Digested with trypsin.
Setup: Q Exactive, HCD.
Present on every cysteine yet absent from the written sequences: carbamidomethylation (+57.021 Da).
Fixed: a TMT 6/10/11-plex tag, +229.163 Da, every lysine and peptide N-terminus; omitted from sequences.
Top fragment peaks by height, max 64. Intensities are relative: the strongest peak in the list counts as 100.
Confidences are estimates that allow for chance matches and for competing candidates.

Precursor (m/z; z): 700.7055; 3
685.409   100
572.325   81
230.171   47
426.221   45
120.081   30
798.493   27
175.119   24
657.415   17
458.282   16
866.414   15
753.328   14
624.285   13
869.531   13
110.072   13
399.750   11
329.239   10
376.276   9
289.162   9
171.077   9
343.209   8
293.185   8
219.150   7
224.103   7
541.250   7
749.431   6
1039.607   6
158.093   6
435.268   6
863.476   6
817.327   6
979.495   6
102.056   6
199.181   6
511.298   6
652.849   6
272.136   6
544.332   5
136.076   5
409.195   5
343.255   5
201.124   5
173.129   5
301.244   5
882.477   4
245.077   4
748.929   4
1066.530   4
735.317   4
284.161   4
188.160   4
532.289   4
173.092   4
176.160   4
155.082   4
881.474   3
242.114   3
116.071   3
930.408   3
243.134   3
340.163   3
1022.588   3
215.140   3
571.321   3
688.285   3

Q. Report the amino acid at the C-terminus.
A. Arginine (R)

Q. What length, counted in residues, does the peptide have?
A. It contains 16 residues.

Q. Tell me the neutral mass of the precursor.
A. With 1.00728 as the proton mass, (m/z − 1.00728) × 3 = 2099.095 Da.

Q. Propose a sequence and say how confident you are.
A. VENLLATSLLEM(ox)DHNR
ID confidence: 99%

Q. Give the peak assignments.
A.
175.12 y1
289.16 y2
426.22 y3
541.25 y4
688.29 y5
817.33 y6
930.41 y7
329.24 b1
458.28 b2
572.33 b3
685.41 b4
798.49 b5
869.53 b6
158.09 y1-17
272.14 y2-17
409.20 y3-17
624.29 y5-64
753.33 y6-64
866.41 y7-64
979.50 y8-64
1066.53 y9-64
1039.61 b8-18
301.24 a1
544.33 a3
657.42 a4
155.08 int(AT-18)
173.09 int(AT)
173.13 int(SL-28)
201.12 int(SL)
215.14 int(LE-28)
243.13 int(LE)
102.06 Imm-E
110.07 Imm-H
230.17 cleaved tag

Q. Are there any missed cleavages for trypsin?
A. Zero.

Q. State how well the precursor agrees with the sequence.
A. Calculated m/z: 700.7034; error: +3.0 ppm.

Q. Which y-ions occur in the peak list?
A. y1, y2, y3, y4, y5, y6 and y7.